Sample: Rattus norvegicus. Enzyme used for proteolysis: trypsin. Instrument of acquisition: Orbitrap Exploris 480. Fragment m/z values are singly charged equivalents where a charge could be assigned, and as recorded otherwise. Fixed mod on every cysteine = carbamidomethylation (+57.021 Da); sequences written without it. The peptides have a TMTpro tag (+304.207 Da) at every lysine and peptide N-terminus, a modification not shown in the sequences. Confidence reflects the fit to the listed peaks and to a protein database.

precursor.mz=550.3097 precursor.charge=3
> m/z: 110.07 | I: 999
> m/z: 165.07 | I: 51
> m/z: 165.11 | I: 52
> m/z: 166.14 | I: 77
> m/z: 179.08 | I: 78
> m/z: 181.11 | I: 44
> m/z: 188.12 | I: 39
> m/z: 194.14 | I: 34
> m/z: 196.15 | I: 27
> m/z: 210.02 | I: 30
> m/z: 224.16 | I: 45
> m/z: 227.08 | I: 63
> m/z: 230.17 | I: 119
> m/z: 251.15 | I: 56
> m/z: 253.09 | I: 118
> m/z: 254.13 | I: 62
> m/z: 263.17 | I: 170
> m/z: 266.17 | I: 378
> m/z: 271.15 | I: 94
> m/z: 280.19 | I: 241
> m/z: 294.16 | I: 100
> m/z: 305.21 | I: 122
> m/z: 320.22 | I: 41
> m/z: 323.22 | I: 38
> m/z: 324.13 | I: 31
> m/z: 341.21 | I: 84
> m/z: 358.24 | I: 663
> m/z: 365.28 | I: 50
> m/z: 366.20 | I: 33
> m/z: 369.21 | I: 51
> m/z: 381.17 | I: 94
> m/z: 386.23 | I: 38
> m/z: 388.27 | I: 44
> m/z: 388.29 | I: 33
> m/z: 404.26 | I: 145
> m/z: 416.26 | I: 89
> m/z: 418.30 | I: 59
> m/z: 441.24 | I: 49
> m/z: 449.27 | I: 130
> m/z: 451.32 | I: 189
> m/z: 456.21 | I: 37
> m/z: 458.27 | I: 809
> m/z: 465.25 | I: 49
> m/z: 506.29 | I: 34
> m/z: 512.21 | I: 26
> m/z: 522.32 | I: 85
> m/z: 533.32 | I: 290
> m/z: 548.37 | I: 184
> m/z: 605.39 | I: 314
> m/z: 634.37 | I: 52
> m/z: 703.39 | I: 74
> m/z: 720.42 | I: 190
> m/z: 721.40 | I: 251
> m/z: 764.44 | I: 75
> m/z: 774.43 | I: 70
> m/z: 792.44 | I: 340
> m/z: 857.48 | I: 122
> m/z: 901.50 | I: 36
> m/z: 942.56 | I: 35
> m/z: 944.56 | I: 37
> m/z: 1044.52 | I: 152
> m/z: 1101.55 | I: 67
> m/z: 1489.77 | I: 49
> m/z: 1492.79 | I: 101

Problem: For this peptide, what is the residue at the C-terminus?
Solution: Lysine (K)

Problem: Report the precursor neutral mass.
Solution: In daltons, 1647.907, from (m/z − 1.00728) × 3.

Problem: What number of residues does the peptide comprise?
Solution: A total of 10 residues.

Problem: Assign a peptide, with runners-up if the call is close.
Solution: LDTSAHDGPK
How sure: firm

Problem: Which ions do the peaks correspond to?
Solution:
451.32,y1 +K
548.37,y2 +P
605.39,y3 +G
720.42,y4 +D
857.48,y5 +H
418.30,b1 +L
634.37,b3 +DT
721.40,b4 +S
792.44,b5 +A
465.25,b6++ +H
1044.52,b7 +D
1101.55,b8 +G
703.39,b4-H2O
774.43,b5-H2O
764.44,a5
253.09,internal HD
324.13,internal AHD
110.07,imm. H
305.21,intact tag